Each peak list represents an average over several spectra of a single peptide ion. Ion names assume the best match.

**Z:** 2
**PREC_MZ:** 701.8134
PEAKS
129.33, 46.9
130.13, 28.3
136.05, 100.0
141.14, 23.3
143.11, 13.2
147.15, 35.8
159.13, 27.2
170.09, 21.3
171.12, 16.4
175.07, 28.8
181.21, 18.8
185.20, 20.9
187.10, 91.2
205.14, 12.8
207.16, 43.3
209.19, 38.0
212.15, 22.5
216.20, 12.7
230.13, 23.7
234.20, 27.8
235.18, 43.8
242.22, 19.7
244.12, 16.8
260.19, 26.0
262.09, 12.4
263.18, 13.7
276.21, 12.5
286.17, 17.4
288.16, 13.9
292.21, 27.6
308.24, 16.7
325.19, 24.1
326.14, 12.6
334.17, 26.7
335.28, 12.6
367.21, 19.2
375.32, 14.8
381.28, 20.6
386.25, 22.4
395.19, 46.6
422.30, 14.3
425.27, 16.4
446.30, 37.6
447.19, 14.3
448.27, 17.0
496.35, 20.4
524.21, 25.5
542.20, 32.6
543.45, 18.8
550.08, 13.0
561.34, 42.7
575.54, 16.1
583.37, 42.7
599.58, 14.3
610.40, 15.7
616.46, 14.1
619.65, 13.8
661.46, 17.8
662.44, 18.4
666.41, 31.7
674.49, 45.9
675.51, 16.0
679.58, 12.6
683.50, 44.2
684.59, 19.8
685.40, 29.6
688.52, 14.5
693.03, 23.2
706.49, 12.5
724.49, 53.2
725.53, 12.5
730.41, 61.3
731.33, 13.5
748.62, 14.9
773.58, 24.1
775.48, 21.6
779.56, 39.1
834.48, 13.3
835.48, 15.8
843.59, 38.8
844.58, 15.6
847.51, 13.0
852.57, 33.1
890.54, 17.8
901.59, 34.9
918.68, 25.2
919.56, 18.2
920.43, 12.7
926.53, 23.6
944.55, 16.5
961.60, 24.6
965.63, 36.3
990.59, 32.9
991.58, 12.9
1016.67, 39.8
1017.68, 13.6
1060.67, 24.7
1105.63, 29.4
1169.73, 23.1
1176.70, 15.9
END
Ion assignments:
147.15 y1 +K
234.20 y2 +S
381.28 y3 +F
496.35 y4 +D
583.37 y5 +S
730.41 y6 +M[Oxidation]
843.59 y7 +L
422.30 y7^2
990.59 y8 +F
1176.70 y10 +GE
216.20 y2-H2O
209.19 b2-H2O
395.19 b4-H2O
693.03 parent-H2O^2
731.33 y6+i
844.58 y7+i
991.58 y8+i
Rank 1: EPGEFLM[Oxidation]SDFSK - 99%
Modifications: oxidation on M7; Formula: C62H91N13O22S; Theoretical neutral mass: 1401.6122 Da

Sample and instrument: Sample source (organism): Zea mays. The technique used to fragment the peptides was HCD. The fragment scans are low resolution (about ±0.5 m/z).